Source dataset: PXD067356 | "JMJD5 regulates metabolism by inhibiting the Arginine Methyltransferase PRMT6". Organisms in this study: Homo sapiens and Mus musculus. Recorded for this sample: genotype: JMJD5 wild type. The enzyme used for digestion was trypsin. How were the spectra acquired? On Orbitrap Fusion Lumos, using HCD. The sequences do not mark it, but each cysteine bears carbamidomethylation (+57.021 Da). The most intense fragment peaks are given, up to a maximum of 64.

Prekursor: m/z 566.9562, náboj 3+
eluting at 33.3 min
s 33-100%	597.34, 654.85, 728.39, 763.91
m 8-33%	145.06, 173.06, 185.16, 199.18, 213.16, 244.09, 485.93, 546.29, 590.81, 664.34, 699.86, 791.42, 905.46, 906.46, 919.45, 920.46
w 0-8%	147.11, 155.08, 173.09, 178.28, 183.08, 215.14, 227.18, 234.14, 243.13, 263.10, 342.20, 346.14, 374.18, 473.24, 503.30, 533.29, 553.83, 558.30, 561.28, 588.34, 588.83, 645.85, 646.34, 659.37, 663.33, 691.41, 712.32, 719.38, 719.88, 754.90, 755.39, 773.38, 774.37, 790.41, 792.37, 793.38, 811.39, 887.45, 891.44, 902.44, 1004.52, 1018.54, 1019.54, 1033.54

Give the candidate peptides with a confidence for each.
[Carbamyl]-EAFDSTSRFARLQK - 90%

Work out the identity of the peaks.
{"145.06": "a1", "147.11": "y1", "173.06": "b1", "244.09": "b2", "263.10": "int(FD)", "485.93": "y12+++", "503.30": "y8++", "553.83": "y9++", "561.28": "precursor-NH3+++", "588.34": "y10-H2O++", "588.83": "y10-NH3++", "597.34": "y10++", "645.85": "y11-H2O++", "646.34": "y11-NH3++", "654.85": "y11++", "719.38": "y12-H2O++", "719.88": "y12-NH3++", "728.39": "y12++", "754.90": "y13-H2O++", "755.39": "y13-NH3++", "763.91": "y13++"}